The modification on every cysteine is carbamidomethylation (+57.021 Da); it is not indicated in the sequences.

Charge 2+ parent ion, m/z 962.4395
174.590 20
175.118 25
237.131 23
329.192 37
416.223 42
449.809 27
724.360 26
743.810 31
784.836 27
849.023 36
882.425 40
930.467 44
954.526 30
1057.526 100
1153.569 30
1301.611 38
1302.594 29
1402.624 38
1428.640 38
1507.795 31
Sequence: LTFCTEDPENTSISPGR
Estimated confidence: 90%
Other possibilities: -
Elemental formula: C80H126N22O31S | Theoretical neutral mass: 1922.8680 Da | Matched intensity: 39% | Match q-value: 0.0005 | From protein: Endothelial lipase (LIPG, Q9Y5X9) | Protein positions: 460-476 | Neutral mass: 1922.864 Da
Peak assignments: 175.118: y1, 329.192: y3, 416.223: y4, 1057.526: y10, 1301.611: y12, 1402.624: y13

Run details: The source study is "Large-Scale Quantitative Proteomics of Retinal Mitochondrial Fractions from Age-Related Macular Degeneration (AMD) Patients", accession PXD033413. The sample originates from Homo sapiens. Experimental condition: material: retinal pigment epithelium, organelle-enriched fraction; clinical group: no AMD (Minnesota Grading System stage 1). The protease here was trypsin. Note that the instrument was Orbitrap Fusion Lumos.